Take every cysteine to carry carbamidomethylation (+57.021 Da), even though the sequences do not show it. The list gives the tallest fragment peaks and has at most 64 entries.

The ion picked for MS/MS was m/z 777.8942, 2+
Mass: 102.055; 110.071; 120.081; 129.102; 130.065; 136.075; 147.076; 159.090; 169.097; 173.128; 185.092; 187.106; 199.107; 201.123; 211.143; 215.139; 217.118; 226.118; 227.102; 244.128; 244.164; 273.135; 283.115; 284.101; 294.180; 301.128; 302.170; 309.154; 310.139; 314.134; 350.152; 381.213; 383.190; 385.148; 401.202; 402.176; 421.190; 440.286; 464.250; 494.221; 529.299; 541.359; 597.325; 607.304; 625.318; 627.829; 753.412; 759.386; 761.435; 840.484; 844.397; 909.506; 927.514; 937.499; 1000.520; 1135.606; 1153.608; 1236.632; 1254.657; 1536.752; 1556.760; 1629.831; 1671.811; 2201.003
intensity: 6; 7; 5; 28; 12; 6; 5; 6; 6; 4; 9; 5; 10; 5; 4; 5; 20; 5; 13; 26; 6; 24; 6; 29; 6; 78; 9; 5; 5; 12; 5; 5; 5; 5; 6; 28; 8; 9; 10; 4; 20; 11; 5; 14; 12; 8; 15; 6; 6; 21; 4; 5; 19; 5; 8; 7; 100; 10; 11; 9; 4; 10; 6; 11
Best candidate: NWTPESPTIKPSPT, 0.99
Modified residues: none
Formula: C70H107N17O23
Monoisotopic mass: 1553.7726 Da
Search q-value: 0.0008
Annotated peaks: 217.12 (y2); 401.20 (y4); 529.30 (y5); 840.48 (y8); 927.51 (y9); 1153.61 (y11); 1254.66 (y12); 627.83 (y12^2); 301.13 (b2); 402.18 (b3); 102.06 (y1-18); 199.11 (y2-18); 383.19 (y4-18); 909.51 (y9-18); 1135.61 (y11-18); 1236.63 (y12-18); 283.12 (b2-18); 284.10 (b2-17); 385.15 (b3-17); 273.14 (a2); 185.09 (int(SP)); 215.14 (int(TI)); 227.10 (int(PE)); 314.13 (int(PES)); 440.29 (int(PTIK)); 625.32 (int(PESPTI)); 159.09 (immonium W)

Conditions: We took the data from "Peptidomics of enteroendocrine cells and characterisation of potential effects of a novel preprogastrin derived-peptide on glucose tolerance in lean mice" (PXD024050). Taxon: Mus musculus. Digestion: none; peptides measured without protease treatment. Instrument of acquisition: Q Exactive.